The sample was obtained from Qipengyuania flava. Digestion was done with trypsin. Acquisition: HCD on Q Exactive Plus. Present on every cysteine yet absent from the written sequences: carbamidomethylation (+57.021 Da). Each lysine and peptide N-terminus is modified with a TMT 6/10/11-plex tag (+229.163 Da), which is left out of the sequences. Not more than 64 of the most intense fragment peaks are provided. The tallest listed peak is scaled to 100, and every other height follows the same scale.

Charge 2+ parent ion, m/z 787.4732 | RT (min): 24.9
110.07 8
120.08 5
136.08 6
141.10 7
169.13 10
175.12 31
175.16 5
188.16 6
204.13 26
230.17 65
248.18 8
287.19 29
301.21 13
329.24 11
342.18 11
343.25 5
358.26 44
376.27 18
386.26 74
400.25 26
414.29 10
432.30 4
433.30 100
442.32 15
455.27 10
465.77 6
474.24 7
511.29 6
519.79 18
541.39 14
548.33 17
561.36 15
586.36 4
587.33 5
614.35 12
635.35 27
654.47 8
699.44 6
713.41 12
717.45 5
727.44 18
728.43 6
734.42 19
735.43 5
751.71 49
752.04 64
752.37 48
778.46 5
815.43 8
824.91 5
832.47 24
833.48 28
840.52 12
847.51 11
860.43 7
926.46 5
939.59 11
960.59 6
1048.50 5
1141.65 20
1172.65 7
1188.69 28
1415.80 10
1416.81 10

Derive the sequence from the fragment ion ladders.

Precursor (2+) at m/z 787.4732: neutral mass 1572.932 Da.

y ions: C-terminus first, starting mass water plus a proton (19.018):
y1 376.27: +357.25 = K(+229.16)
y2 433.30: +57.03 = G
y3 548.33: +115.03 = tentatively D
y4 635.35: +87.02 = S
y5 734.42: +99.07 = V
y6 847.51: +113.09 = L/I
y7 960.59: +113.08 = L/I
y9 1188.69: +228.10 = a gap that may be D + L/I, or E + V, or M + P, or N + N (this step gives no order)
Difference between MH+ and the last y ion: 385.25 = a gap that may be R, or G + V, after taking off the terminal +229.16 (this step gives no order)

We read the b series from the N-terminus, starting from a proton (1.007):
b1 287.19: +286.18 = G with the terminal +229.16
b2 386.26: +99.07 = V
b4 614.35: +228.09 = a gap that may be M + P, or N + N (this step gives no order)
b5 727.44: +113.09 = L/I
b6 840.52: +113.08 = L/I
b7 939.59: +99.07 = V
b9 1141.65: +202.06 = a gap that may be A + M, or D + S (this step gives no order)
Subtract the last b ion from the whole peptide (MH+, less water): 414.28 = a gap that may be G + K(+229.16) (this step gives no order)

That gives GV[228.09 Da]LLVS[115.03 Da]GK; these steps do not settle the rest. Leu and Ile weigh the same, so both are written L.

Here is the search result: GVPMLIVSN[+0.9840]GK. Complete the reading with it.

228.09: PM, 228.093 by calculation
115.03: N[+0.9840], 115.027 by calculation
Peptide mass: 1572.931 Da (calculated).

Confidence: confident, 99%
Ion assignments: 433.30 y2, 386.26 b2, 230.17 tag ion, 358.26 a2, 287.19 b1, 1188.69 y9, 635.35 y4, 1141.65 b9, 734.42 y5, 376.27 y1, 727.44 b5, 548.33 y3, 840.52 b6, 614.35 b4, 847.51 y6, 939.59 b7, 342.18 internal PML, 455.27 internal PMLI, 699.44 a5, 960.59 y7, 778.46 precursor-H2O^2, 586.36 a4